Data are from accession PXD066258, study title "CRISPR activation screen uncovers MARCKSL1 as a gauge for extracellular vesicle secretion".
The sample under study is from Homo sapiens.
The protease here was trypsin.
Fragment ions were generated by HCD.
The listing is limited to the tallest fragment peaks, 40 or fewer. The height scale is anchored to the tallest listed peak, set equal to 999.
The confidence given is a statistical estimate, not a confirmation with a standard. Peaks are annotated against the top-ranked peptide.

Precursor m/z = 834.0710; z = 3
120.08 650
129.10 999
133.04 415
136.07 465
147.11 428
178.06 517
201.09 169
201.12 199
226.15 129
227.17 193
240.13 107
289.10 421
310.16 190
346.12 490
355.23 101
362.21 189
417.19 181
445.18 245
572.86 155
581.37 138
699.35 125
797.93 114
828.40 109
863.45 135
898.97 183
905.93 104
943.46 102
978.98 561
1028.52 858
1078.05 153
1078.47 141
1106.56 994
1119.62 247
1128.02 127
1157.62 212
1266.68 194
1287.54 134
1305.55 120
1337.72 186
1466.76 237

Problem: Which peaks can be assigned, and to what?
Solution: 129.10 y1-H2O | 1106.56 y20(2+) | 1028.52 y18(2+) | 120.08 imm. F | 978.98 y17(2+) | 346.12 b3 | 147.11 y1 | 289.10 b2 | 133.04 a1 | 1119.62 y10 | 445.18 b4 | 1466.76 y13 | 1266.68 y11 | 1337.72 y12 | 898.97 y16(2+) | 417.19 a4 | 201.09 internal EA | 1078.05 y19(2+) | 863.45 y15(2+) | 1128.02 b20(2+) | 797.93 y14(2+) | 828.40 p-NH3(3+)

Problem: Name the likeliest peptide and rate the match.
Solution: C[Carbamidomethyl]QGVVC[Carbamidomethyl]AMKEAFGFIERGDVVK [0.99]

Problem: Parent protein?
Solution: Cold shock domain-containing protein E1 (CSDE1, O75534), residues 186 to 207.

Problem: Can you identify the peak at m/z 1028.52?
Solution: The ion y18(2+) accounts for m/z 1028.52: the last 18 residues (VCAMKEAFGFIERGDVVK), charge 2+.

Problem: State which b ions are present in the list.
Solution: b2, b3, b4 and b20.

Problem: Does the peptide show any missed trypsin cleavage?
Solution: Yes; the enzyme missed 2, after K9 and R17.